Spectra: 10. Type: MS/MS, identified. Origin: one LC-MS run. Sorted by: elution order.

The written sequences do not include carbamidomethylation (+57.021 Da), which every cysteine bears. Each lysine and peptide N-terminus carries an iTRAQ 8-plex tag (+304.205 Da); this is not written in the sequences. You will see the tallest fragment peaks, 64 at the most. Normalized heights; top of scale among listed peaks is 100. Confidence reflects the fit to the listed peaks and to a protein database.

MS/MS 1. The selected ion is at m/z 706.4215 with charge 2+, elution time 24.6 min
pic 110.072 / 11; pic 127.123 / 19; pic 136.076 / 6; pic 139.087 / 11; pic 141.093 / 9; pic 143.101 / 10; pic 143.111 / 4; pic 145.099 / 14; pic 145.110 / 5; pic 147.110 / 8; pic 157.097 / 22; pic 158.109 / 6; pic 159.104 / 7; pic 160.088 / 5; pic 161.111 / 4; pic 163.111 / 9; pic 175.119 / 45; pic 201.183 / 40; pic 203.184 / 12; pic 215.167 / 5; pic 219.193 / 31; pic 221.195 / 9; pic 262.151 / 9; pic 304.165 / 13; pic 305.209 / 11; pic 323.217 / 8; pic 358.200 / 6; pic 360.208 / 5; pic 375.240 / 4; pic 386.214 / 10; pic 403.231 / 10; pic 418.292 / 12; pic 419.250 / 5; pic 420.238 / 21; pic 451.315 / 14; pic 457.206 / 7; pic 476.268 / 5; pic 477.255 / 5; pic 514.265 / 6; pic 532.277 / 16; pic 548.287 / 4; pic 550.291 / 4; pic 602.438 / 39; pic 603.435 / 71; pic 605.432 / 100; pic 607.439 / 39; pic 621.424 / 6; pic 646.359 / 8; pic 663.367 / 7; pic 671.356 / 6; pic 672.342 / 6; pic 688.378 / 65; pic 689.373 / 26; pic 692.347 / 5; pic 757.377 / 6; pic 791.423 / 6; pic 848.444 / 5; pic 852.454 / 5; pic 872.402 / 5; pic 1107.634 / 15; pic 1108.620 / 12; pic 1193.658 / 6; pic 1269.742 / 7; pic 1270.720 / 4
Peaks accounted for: 420.24: b1, 451.32: y1, 791.42: b5, 621.42: y3, 848.44: b6, 692.35: b4
Best hit: DQSGVGLK - 90%
Bond coverage: 5 of 7; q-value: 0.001; Precursor neutral mass: 1410.828 Da

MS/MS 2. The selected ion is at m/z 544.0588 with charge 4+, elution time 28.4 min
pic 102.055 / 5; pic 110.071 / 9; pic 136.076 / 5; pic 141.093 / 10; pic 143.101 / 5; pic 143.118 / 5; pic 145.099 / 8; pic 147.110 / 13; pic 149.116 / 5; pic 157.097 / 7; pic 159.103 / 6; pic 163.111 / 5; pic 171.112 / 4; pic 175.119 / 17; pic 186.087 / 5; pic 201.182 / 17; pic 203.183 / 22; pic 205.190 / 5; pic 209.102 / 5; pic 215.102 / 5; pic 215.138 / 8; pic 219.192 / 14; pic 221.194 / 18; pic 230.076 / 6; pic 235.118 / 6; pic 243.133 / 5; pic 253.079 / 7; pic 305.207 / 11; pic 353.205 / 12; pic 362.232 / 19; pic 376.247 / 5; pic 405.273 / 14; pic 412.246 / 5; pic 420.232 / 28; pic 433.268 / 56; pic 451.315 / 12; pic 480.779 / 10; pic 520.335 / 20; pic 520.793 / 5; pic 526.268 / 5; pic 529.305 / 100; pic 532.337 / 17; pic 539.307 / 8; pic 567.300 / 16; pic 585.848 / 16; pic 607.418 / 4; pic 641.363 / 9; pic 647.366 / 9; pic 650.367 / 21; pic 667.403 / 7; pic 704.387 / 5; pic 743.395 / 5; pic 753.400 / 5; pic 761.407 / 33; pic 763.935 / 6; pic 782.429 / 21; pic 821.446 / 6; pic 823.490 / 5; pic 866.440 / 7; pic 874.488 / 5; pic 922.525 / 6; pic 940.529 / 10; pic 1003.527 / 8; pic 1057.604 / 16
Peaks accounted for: 529.31: y6^2, 433.27: b2, 761.41: b6, 650.37: y8^2, 362.23: b1, 175.12: y1, 532.34: b3, 585.85: y7^2, 1057.60: y6, 405.27: a2, 353.21: y6^3, 480.78: y5^2, 641.36: y8-H2O^2, 647.37: b4, 110.07: immonium H, 215.14: internal IE-CO, 1003.53: b8, 763.94: y11^2, 235.12: internal PH, 230.08: internal DGG, 821.45: y12^2, 743.40: b6-H2O, 243.13: internal IE, 823.49: y4, 102.06: immonium E, 520.79: y6-NH3^2, 704.39: b5, 215.10: internal VD, 874.49: b7, 143.12: internal AV-CO, 412.25: y4^2, 171.11: internal AV, 607.42: y2
Best hit: GAVDGGIEIPHSEKR - 99%
Bond coverage: 13 of 14; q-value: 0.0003; Precursor neutral mass: 2172.206 Da

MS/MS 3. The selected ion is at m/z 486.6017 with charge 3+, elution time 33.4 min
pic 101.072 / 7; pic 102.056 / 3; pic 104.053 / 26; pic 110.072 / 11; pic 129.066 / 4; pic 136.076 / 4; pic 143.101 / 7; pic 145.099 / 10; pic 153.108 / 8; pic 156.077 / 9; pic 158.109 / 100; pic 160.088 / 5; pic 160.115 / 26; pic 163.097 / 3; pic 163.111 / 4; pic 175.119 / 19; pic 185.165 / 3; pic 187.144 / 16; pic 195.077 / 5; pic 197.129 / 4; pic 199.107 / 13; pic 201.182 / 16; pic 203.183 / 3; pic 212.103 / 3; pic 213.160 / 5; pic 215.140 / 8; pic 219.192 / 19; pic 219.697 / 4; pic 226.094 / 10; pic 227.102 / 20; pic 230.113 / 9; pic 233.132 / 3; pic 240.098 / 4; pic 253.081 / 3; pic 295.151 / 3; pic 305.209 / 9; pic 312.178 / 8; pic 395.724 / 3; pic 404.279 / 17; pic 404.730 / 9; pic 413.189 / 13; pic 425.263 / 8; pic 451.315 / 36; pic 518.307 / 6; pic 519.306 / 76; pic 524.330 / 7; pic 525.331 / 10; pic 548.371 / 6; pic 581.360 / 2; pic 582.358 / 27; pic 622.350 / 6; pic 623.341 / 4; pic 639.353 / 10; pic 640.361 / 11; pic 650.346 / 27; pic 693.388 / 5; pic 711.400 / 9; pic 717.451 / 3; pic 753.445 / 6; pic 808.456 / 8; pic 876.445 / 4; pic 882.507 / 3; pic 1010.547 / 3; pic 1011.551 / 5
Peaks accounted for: 519.31: b2, 451.32: y1, 650.35: b3, 582.36: y2, 104.05: immonium M, 404.28: b1, 711.40: y3, 404.73: y4^2, 808.46: y4, 622.35: a3, 693.39: y3-H2O, 876.45: b5, 102.06: immonium E, 395.72: y4-H2O^2
Best hit: VDMPEMK - 99%
Bond coverage: 6 of 6; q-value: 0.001; Precursor neutral mass: 1456.783 Da

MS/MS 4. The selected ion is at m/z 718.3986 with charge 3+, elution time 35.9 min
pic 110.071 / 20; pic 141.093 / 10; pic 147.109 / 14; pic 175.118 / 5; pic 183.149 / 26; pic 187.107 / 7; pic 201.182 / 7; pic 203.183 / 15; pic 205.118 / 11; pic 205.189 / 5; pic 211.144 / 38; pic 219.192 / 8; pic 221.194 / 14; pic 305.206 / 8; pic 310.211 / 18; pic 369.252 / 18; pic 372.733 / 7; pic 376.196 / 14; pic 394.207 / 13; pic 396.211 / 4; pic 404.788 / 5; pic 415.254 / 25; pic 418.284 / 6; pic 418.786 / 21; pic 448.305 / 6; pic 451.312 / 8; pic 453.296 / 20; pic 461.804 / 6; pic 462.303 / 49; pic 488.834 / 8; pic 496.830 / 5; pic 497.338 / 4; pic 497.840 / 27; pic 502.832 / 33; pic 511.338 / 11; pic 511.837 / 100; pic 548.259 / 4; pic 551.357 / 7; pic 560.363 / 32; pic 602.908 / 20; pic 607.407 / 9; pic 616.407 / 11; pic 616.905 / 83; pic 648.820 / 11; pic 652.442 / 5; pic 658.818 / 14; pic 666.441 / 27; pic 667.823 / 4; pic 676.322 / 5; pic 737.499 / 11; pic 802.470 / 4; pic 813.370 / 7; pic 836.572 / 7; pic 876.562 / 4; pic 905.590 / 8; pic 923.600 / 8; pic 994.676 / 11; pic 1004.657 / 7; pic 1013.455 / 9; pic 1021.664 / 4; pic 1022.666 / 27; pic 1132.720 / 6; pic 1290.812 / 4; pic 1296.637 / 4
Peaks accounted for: 110.07: immonium H, 648.82: b8^2, 607.41: y3, 451.31: y1, 372.73: y4^2, 1296.64: b8
Best hit: RDESFVEELHGVK - 90%
Bond coverage: 4 of 12; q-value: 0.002; Precursor neutral mass: 2152.174 Da

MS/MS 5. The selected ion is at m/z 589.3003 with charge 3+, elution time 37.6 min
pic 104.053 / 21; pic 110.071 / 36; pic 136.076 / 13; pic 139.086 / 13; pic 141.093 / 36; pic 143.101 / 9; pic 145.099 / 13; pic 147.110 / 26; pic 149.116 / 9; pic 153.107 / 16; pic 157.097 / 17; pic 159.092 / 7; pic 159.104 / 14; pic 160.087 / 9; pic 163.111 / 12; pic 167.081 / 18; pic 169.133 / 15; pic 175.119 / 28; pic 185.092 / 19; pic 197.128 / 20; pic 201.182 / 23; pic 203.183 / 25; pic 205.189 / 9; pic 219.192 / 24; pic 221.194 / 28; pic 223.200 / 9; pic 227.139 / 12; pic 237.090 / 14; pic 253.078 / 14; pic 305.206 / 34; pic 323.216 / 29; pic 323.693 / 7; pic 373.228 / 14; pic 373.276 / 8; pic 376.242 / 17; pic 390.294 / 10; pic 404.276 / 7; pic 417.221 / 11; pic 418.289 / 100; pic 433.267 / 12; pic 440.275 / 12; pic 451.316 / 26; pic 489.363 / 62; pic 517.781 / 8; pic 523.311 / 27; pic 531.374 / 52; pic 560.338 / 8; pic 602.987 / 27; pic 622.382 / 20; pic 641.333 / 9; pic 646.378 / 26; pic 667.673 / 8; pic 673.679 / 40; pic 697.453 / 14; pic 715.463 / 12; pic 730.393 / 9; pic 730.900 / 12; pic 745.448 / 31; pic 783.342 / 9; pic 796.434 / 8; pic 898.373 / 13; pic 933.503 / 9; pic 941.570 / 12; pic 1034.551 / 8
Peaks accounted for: 110.07: immonium H, 175.12: y1, 523.31: b2, 622.38: b3, 376.24: b1, 898.37: y7, 417.22: y3, 783.34: y6
Best hit: AFVFVDNHDNQR - 90%
Bond coverage: 7 of 11; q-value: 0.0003; Precursor neutral mass: 1764.879 Da

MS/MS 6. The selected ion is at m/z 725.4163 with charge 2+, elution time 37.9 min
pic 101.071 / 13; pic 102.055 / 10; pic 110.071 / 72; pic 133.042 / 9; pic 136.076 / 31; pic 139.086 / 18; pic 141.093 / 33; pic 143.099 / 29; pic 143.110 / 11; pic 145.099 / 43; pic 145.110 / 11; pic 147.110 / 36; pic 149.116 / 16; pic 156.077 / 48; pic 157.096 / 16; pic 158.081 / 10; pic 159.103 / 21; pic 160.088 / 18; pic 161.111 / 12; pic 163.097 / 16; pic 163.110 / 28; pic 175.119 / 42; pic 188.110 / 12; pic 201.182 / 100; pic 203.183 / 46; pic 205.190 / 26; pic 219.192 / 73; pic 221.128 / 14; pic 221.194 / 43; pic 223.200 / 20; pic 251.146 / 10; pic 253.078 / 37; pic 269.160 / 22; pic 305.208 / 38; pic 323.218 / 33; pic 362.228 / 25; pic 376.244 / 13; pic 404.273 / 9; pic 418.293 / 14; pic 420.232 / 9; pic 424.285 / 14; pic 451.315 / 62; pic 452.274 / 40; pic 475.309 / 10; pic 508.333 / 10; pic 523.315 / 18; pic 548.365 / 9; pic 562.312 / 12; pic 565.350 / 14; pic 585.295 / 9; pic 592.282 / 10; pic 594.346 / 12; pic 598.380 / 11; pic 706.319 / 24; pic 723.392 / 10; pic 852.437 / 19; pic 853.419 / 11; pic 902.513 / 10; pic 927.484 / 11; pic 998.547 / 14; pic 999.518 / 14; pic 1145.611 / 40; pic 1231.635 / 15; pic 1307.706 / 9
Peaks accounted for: 451.32: y1, 452.27: b1, 852.44: b5, 523.32: b2, 424.29: a1, 999.52: b6, 998.55: y6, 594.35: b3, 598.38: y2, 102.06: immonium E, 723.39: b4, 420.23: y4-NH3^2
Best hit: FAAEEFK - 90%
Bond coverage: 6 of 6; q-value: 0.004; Precursor neutral mass: 1448.818 Da

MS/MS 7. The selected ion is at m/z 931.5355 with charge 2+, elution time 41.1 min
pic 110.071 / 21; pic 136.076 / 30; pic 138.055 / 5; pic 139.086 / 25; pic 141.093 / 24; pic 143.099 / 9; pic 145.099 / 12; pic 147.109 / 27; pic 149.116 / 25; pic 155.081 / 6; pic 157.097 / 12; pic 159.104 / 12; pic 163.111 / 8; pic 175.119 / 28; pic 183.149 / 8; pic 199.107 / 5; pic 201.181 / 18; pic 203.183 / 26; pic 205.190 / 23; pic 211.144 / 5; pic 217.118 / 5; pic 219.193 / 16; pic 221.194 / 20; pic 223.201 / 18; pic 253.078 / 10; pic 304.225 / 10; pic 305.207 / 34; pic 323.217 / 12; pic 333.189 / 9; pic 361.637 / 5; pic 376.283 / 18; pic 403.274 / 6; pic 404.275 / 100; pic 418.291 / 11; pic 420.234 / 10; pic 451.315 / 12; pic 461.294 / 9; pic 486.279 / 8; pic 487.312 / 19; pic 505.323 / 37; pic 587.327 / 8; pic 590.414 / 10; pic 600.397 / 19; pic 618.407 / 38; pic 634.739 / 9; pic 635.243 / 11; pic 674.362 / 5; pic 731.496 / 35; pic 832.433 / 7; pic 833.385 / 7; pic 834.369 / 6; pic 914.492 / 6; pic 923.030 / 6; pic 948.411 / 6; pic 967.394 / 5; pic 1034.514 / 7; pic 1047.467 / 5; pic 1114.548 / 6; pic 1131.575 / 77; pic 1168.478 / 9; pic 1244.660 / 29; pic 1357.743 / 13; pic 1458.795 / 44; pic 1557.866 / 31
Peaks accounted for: 1131.58: y11, 1458.80: y14, 618.41: b3, 505.32: b2, 731.50: b4, 1244.66: y12, 175.12: y1, 600.40: b3-H2O, 487.31: b2-H2O, 376.28: a1, 1357.74: y13, 157.10: internal GV, 590.41: a3, 183.15: internal LP-CO, 1034.51: y10, 923.03: p-NH3^2, 1114.55: y11-NH3, 211.14: internal LP
Best hit: VTILPNSSNTSGVLR - 90%
Bond coverage: 6 of 14; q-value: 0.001; Precursor neutral mass: 1861.056 Da

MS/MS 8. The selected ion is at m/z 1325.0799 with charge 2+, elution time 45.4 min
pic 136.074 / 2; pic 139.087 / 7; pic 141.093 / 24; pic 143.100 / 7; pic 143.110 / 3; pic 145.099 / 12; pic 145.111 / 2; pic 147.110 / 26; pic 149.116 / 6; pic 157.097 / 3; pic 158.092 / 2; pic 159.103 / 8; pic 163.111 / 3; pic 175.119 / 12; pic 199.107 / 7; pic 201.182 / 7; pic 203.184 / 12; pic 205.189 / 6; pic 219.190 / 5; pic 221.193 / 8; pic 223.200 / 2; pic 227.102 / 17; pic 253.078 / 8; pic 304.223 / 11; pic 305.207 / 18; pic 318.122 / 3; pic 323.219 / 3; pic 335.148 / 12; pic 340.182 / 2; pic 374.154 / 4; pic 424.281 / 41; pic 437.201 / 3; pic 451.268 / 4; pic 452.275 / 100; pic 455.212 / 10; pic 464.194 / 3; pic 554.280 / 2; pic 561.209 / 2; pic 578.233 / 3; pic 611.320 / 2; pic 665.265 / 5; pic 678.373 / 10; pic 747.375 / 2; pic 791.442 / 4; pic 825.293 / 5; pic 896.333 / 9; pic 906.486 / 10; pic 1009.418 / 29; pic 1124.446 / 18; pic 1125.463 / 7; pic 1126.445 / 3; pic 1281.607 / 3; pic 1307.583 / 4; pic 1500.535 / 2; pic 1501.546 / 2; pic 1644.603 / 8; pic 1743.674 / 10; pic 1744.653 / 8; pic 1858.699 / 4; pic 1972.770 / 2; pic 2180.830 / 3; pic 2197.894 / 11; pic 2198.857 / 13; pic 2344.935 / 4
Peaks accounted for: 452.28: b1, 424.28: a1, 1009.42: y8, 1124.45: y9, 227.10: internal PE, 175.12: y1, 335.15: y2, 2197.89: y19, 906.49: b5, 455.21: internal PEID, 1743.67: y15, 678.37: b3, 896.33: y7, 1644.60: y14, 199.11: internal PE-CO, 825.29: y6, 665.27: y5, 1858.70: y16, 464.19: y3, 157.10: internal VG, 318.12: y2-NH3, 578.23: y4, 2180.83: y19-NH3, 1501.55: y12 isotope, 1500.54: y12, 554.28: internal PEIDV, 561.21: y4-NH3, 158.09: y1-NH3
Best hit: FPEIDVGSCTDDLACSNECR - 99%
Bond coverage: 15 of 19; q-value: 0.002; Precursor neutral mass: 2648.145 Da

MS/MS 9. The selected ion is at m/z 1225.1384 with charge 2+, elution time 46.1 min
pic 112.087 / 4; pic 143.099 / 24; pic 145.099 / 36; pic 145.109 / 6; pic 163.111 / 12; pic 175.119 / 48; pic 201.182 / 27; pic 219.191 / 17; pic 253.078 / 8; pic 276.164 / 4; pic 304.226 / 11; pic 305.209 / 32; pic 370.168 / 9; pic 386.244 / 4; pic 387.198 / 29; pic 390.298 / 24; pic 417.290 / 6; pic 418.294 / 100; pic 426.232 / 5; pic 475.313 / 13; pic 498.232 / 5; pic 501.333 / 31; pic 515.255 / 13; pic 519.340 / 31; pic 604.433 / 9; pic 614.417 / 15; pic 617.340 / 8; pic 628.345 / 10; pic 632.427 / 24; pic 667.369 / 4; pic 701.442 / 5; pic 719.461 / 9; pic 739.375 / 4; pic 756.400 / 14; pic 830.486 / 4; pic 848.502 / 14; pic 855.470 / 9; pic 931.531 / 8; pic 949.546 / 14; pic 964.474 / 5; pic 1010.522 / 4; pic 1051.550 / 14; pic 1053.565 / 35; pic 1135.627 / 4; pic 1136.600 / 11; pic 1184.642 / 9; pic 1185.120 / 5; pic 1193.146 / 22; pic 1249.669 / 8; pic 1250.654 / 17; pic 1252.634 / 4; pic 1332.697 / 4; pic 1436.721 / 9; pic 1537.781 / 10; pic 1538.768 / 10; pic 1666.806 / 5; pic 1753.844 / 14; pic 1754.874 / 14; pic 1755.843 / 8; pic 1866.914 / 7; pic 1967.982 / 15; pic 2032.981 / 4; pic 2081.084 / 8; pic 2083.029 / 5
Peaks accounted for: 418.29: b1, 175.12: y1, 1053.57: y9, 519.34: b2, 501.33: b2-H2O, 387.20: y3, 632.43: b3, 390.30: a1, 1250.65: y11-CH4SO, 614.42: b3-H2O, 1967.98: y17-CH4SO, 1753.84: y15-CH4SO, 949.55: b6, 848.50: b5, 756.40: y6, 515.26: y4, 1136.60: y10-CH4SO, 628.35: y5, 1537.78: y13-CH4SO, 719.46: b4, 855.47: y7, 604.43: a3, 1436.72: y12-CH4SO, 370.17: y3-NH3, 1249.67: b8, 931.53: b6-H2O, 498.23: y4-NH3, 701.44: b4-H2O, 1666.81: y14-CH4SO, 426.23: internal PTVQ, 739.38: y6-NH3, 830.49: b5-H2O, 1135.63: b7, 112.09: immonium R-NH3
Best hit: ITISETWNM[Oxidation]PTVQIQPDR - 99%
Bond coverage: 15 of 17; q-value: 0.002; Precursor neutral mass: 2448.262 Da

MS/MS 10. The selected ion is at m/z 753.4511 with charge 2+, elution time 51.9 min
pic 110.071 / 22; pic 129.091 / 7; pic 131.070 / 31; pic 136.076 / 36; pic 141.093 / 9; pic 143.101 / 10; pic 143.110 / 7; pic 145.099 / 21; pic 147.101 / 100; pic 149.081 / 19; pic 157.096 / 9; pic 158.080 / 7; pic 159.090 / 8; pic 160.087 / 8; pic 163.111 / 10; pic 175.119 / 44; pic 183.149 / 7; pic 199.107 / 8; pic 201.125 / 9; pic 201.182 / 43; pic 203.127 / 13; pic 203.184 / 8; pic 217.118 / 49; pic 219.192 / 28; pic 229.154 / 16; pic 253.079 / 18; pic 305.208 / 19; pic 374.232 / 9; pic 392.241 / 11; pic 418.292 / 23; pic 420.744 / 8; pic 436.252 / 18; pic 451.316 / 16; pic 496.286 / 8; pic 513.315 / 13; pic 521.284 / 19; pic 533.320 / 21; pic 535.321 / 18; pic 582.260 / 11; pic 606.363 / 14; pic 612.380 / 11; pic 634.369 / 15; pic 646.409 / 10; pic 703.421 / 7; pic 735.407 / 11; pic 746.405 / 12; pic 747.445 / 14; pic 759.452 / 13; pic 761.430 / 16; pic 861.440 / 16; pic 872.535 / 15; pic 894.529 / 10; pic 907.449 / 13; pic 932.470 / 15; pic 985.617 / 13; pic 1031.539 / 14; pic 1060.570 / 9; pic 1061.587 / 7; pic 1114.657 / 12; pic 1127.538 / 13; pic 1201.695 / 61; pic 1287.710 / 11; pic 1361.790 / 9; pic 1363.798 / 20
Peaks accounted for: 175.12: y1, 521.28: b2, 634.37: b3, 872.54: y8, 747.45: b4, 985.62: y9, 513.32: y5, 759.45: y7, 1114.66: y10, 392.24: b1, 612.38: y6, 894.53: b5, 496.29: y5-NH3
Best hit: SEILFVGPLAR - 99%
Bond coverage: 7 of 10; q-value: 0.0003; Precursor neutral mass: 1504.888 Da

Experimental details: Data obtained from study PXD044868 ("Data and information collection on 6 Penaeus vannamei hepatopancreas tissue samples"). The sample comes from Penaeus vannamei. Sample details: material: hepatopancreas; treatment: white spot syndrome virus infection; time: 12 h post infection. Protein cleavage by trypsin. Instrument = Q Exactive HF.